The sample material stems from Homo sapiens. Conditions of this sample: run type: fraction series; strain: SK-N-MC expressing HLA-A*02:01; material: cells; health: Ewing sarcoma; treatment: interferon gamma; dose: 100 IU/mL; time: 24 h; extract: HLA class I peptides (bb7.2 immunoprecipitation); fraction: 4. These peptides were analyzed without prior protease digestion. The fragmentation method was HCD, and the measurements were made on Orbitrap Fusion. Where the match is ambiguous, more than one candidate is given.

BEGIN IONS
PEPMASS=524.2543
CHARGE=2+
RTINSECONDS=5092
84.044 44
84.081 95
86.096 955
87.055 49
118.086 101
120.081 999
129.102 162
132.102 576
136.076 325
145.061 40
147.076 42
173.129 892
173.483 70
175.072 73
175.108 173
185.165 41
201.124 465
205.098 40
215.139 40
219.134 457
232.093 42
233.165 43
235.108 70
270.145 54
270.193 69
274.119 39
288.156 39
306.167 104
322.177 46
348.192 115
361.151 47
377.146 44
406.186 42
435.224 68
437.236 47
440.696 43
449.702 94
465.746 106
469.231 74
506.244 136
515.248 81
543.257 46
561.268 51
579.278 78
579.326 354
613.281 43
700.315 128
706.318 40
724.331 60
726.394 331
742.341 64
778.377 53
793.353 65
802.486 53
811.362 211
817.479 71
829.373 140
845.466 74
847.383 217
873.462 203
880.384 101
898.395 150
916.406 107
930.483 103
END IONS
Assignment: SFLSSGYSSI (low, 50%) / SLFSGSYSSL (low, 40%)
The fragments do not clearly separate these candidates.
Observed mass: 1046.494 Da
Marked peaks for the leading candidate: 86.096 is imm. L/I, 120.081 is imm. F, 132.102 is y1, 136.076 is imm. Y, 145.061 is int SG, 147.076 is int SS-CO, 175.072 is int SS, 201.124 is y2-H2O, 219.134 is y2, 232.093 is int SSG, 235.108 is b2, 288.156 is y3-H2O, 306.167 is y3, 348.192 is b3, 435.224 is b4, 469.231 is y4, 515.248 is precursor-H2O(2+), 561.268 is b6-H2O, 579.278 is b6, 613.281 is y6, 700.315 is y7, 724.331 is b7-H2O, 742.341 is b7, 811.362 is b8-H2O, 829.373 is b8, 898.395 is b9-H2O, 916.406 is b9